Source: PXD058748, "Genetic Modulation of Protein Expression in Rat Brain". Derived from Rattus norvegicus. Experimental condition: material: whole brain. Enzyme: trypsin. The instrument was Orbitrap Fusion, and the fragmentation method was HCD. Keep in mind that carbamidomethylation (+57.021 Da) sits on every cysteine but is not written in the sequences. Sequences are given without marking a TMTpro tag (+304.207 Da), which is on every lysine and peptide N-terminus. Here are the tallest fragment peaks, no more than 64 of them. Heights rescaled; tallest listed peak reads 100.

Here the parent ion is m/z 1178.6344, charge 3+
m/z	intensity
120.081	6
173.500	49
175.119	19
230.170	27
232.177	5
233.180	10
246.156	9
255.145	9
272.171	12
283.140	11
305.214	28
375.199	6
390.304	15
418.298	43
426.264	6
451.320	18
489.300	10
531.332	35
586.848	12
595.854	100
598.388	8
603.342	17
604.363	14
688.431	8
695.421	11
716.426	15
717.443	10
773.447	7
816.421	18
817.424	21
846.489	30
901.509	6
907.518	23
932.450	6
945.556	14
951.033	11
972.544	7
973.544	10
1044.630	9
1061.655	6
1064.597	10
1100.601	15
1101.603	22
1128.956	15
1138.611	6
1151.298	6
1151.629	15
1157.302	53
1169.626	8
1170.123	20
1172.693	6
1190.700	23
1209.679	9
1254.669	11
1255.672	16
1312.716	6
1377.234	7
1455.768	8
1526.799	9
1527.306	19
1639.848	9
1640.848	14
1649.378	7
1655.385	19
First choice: IGELEVGQM(+15.99)ENISPGQIIDEPIRPVNIPR
P(correct): 0.99
Chemical formula: C148[13C]7H258N40[15N]2O49S; Explained intensity: 50%; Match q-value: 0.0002; Protein: Unconventional myosin-Va (Myo5a, Q9QYF3); Position in protein: 1413-1441; Protein's organism: Rattus norvegicus; Observed mass: 3532.881 Da
Annotation: 175.119: y_1, 255.145: y_2-NH3, 272.171: y_2, 283.140: int(PGQ), 305.214: intact tag, 390.304: a_1, 418.298: b_1, 426.264: y_7++, 531.332: y_9++, 586.848: y_10-H2O++, 595.854: y_10++, 604.363: b_3, 695.421: y_6, 717.443: b_4, 846.489: b_5, 907.518: y_16++, 945.556: b_6, 951.033: y_17++, 1044.630: y_9-NH3, 1061.655: y_9, 1064.597: y_19++, 1157.302: p-CH4SO+++, 1172.693: y_10-H2O, 1190.700: y_10